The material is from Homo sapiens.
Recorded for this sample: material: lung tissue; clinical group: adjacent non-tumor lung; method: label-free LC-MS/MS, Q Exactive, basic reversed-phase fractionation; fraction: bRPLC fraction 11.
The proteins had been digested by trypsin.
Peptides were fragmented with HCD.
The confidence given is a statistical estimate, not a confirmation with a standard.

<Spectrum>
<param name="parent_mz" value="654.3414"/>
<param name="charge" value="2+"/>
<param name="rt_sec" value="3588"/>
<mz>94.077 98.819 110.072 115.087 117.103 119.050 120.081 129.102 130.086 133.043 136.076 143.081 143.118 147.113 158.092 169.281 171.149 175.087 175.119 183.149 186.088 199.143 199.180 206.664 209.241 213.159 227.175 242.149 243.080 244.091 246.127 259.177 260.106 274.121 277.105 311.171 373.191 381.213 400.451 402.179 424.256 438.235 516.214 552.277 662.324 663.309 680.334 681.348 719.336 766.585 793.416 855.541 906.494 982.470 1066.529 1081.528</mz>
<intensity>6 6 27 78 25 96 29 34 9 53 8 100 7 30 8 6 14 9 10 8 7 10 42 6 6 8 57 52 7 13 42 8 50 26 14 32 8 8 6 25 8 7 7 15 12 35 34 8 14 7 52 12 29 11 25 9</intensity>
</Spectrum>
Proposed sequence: [+43.0058]-VVC[+57.0215]LIQNGSFK, 99%
PTMs: carbamylation on the N-terminus and carbamidomethylation on C3; Calculated monoisotopic mass: 1306.6704 Da; Matched intensity: 67%; Bond coverage: 9 of 10; Taxon: Homo sapiens; Neutral mass: 1306.668 Da
Annotated peaks: 147.113 = y1 +K, 381.213 = y3 +SF, 438.235 = y4 +G, 552.277 = y5 +N, 680.334 = y6 +Q, 793.416 = y7 +I, 906.494 = y8 +L, 1066.529 = y9 +C[+57.0215], 143.081 = b1 +[+43.0058]-V, 242.149 = b2 +V, 402.179 = b3 +C[+57.0215], 129.102 = y1-18, 130.086 = y1-17, 662.324 = y6-18, 663.309 = y6-17, 115.087 = a1, 199.180 = internal LI-28, 227.175 = internal LI, 246.127 = internal C[+57.0215]L-28, 260.106 = internal VC[+57.0215], 274.121 = internal C[+57.0215]L, 373.191 = internal VC[+57.0215]L, 120.081 = Imm-F, 133.043 = Imm-C(cam)